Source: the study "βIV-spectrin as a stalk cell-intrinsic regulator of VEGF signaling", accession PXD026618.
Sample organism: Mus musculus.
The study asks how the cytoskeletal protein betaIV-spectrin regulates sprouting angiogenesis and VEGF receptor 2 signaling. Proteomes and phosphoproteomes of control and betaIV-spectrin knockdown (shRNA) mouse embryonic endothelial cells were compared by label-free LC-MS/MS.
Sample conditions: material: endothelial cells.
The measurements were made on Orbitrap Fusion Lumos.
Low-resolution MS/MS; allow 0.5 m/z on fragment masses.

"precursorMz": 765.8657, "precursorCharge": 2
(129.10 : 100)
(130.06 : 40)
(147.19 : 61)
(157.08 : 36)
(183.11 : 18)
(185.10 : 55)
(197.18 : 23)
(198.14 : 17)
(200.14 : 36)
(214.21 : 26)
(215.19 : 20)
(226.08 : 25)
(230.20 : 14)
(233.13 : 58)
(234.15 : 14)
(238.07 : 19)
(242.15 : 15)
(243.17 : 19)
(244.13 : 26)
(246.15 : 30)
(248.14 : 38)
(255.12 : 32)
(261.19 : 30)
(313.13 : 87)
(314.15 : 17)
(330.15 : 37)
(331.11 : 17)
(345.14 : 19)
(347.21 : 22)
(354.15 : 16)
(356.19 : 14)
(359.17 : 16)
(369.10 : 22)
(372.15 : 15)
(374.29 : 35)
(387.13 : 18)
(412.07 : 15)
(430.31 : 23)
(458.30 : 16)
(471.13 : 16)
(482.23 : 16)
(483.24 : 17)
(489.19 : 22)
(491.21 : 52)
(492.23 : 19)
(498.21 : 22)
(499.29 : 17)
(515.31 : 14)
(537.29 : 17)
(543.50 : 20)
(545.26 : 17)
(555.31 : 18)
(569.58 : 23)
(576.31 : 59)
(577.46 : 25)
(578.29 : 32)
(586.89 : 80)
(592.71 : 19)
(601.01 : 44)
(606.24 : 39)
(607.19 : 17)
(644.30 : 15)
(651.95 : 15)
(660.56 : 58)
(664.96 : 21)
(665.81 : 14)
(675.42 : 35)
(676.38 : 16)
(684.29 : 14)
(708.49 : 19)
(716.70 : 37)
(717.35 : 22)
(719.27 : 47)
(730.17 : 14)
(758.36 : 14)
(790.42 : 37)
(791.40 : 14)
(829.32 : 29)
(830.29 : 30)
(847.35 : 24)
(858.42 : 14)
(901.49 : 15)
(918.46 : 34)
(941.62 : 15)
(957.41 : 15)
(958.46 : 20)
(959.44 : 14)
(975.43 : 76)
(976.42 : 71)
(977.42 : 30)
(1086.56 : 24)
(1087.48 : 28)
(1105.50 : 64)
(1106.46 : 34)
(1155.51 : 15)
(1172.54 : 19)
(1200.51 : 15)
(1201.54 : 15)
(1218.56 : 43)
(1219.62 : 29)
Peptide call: LFS[Phospho]QGQDVSDKVK, 0.99
Modified residues: phosphorylation on S3; Monoisotopic mass: 1529.7127 Da; Mass error: +2.7 ppm; Explained intensity: 36%; Backbone bonds with an ion: 10 of 12; Neutral mass: 1529.717 Da; Residues the ladder does not order: L1-F2, S3-Q4
Assignments: 129.10 is y1-H2O+, 147.19 is y1+, 233.13 is a2+, 243.17 is b2-H2O+, 246.15 is y2+, 261.19 is b2+, 330.15 is b3-H3PO4+, 374.29 is y3+, 458.30 is b4-H3PO4+, 489.19 is y4+, 515.31 is b5-H3PO4+, 576.31 is y5+, 577.46 is y5+ M+1, 586.89 is y11-H3PO4++, 660.56 is y12-H3PO4++, 675.42 is y6+, 676.38 is y6+ M+1, 716.70 is parent-H3PO4++, 758.36 is b7-H3PO4+, 790.42 is y7+, 791.40 is y7+ M+1, 901.49 is y8-NH3+, 918.46 is y8+, 958.46 is y9-NH3+, 959.44 is y9-NH3+ M+1, 975.43 is y9+, 1086.56 is y10-NH3+, 1172.54 is y11-H3PO4+